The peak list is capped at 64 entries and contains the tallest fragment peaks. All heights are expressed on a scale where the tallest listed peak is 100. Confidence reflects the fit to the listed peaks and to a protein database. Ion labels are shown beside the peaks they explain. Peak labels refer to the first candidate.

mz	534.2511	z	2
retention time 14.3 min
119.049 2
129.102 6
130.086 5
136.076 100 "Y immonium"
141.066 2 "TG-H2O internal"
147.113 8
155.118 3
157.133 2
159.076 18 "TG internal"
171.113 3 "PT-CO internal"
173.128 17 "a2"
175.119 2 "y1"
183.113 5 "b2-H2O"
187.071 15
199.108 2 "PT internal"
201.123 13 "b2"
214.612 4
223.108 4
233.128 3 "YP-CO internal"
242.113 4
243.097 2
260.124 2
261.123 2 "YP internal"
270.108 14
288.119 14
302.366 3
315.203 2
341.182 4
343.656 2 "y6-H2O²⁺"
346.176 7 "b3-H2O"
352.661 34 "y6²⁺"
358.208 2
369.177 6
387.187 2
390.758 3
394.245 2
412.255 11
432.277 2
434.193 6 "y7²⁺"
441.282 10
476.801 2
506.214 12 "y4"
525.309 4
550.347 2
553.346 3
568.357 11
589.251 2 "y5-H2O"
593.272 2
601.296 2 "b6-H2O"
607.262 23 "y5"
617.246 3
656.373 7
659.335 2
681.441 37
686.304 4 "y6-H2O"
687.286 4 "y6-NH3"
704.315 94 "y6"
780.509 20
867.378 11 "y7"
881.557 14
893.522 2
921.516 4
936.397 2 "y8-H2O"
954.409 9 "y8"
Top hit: LSYPTGNC[+57.0215]R
Confidence in the match: high
Alternative assignments: none in contention
Elemental formula: C44H70N14O15S
Precursor mass error: +1.0 ppm
Bonds covered: 6 of 8
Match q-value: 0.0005
Precursor neutral mass: 1066.488 Da
Peptide ends: one end was not made by the enzyme

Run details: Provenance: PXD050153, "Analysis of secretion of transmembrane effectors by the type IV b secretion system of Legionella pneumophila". Derived from Legionella pneumophila. Proteins were proteolysed with trypsin. Peptides were fragmented with HCD and the spectra were recorded on Q Exactive.